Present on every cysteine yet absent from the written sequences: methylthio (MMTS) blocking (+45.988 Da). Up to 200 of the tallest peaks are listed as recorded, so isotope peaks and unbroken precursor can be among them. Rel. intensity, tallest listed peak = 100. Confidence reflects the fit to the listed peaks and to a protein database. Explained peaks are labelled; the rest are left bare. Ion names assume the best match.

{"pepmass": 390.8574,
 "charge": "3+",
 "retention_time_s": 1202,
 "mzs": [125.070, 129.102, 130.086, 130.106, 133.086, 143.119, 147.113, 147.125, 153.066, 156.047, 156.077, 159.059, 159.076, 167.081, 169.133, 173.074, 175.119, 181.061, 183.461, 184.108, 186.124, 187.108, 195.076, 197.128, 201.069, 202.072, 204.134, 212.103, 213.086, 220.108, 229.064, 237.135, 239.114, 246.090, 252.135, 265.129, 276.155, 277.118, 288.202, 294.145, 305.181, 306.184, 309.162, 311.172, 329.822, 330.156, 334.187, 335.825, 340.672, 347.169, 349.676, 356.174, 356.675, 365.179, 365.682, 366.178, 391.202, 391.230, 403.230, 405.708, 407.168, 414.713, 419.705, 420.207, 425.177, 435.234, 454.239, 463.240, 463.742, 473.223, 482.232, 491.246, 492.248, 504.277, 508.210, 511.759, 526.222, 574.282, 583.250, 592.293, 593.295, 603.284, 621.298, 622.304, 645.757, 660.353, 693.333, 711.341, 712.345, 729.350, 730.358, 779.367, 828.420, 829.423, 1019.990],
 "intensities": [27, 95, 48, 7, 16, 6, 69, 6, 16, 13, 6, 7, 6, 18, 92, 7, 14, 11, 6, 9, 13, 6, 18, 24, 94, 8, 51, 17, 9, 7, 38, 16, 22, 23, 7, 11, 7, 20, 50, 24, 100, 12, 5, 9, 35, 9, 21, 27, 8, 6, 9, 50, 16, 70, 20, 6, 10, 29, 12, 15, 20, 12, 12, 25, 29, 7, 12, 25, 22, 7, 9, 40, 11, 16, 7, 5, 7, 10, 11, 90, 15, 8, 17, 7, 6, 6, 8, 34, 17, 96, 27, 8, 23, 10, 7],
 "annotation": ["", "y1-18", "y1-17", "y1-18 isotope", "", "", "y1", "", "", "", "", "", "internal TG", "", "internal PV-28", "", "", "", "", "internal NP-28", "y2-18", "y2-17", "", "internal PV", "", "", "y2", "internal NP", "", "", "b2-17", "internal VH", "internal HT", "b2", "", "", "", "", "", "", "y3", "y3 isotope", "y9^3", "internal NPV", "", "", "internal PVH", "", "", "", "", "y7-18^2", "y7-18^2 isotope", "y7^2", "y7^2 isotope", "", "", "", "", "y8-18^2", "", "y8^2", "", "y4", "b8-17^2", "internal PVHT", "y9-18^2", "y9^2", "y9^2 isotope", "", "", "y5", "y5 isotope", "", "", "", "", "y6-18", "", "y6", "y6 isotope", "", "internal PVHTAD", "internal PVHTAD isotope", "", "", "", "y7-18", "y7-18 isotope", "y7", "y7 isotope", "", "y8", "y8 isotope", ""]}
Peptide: MNPVHTADTGK
Chance of being right: 99%
Modifications: none | Chemical formula: C48H79N15O17S | Monoisotopic mass: 1169.5499 Da | Share of listed intensity explained: 67% | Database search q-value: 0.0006

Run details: The sample was sourced from Marchantia polymorpha. The sample was digested using trypsin. How were the spectra acquired? On Orbitrap Exploris 480, using HCD.